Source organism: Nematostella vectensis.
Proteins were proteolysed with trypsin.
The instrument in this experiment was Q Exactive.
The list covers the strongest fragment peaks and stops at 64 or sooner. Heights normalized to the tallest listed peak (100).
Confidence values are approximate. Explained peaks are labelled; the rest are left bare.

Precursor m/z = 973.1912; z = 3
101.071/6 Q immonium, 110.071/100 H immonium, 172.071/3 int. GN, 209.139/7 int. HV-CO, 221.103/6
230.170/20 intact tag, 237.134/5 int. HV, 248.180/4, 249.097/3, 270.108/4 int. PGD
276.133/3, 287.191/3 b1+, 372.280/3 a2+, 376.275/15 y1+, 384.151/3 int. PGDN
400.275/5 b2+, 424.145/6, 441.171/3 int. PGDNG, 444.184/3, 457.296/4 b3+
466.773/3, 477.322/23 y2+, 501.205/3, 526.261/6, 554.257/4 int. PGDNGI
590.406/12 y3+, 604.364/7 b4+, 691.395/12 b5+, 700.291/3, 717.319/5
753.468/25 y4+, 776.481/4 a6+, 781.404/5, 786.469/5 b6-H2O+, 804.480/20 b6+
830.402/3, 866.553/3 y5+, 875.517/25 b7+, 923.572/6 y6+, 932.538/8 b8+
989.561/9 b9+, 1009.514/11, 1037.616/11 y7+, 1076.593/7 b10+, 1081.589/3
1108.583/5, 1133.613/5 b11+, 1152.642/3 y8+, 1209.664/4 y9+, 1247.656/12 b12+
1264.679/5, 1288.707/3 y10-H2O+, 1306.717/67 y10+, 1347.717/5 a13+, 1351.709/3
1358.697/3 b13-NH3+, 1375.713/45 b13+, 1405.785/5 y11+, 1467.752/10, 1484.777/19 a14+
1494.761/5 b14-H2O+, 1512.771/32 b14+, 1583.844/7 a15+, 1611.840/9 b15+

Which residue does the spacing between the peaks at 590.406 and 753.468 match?
It works out to 163.062, which fits tyrosine (Y) (residue mass 163.063).

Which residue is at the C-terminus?
Lysine, written K.

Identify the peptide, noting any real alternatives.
{"(tmt)-GLGFSIAGGSGNQHVPGDNGIYITK(tmt)": 0.99}

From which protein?
PDZ domain-containing protein (NEMVEDRAFT_v1g34458, A7RR65), residues 110 to 134.

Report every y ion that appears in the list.
y1, y2, y3, y4, y5, y6, y7, y8, y9, y10 and y11.

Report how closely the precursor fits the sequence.
From the calculated m/z, 973.1906, an error of +0.6 ppm follows.

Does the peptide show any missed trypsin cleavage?
No missed sites.